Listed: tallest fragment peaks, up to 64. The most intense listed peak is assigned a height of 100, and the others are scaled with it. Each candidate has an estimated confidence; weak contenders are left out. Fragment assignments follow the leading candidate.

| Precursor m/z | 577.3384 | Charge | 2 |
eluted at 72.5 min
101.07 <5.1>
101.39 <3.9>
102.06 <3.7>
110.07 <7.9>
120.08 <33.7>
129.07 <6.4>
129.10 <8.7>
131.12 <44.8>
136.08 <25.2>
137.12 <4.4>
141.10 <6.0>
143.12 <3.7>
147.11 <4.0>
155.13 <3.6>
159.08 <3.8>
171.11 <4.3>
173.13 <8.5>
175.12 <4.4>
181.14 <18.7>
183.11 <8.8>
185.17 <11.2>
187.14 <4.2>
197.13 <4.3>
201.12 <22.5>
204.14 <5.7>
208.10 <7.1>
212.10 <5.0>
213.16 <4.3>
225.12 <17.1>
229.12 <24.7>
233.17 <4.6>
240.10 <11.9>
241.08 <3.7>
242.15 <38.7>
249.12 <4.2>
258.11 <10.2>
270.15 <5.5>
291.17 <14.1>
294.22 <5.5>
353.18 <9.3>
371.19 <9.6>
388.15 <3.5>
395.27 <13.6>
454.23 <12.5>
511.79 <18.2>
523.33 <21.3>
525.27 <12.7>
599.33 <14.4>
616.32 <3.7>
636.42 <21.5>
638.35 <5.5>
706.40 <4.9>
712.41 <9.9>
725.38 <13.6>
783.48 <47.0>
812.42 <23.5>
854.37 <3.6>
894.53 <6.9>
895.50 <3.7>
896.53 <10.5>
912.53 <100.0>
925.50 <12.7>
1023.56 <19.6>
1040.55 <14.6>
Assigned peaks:
181.14,y1 +R[Label:13C(6)]
294.22,y2 +L
395.27,y3 +T
523.33,y4 +Q
636.42,y5 +L
783.48,y6 +F
912.53,y7 +E
242.15,b2 +LQ
371.19,b3 +E
895.50,y7-NH3
1023.56,y8-NH3
511.79,y8-H2O^2
225.12,b2-NH3
353.18,b3-H2O
240.10,QE-H2O internal
258.11,QE internal
101.07,immonium Q
102.06,immonium E
120.08,immonium F
Likeliest peptide: LQEFLQTLR[Label:13C(6)], probability 0.99
Mods: a heavy SILAC label on R9
Backbone bonds with an ion: 7 of 8
Taxon: Homo sapiens

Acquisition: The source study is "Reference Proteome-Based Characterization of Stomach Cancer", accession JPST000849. The sample originates from Homo sapiens. Experimental condition: strain: SNU-16; material: cells; health: stomach cancer; fraction: fraction 6. Peptides were produced with trypsin as the protease. Run on Q Exactive, fragmented with HCD.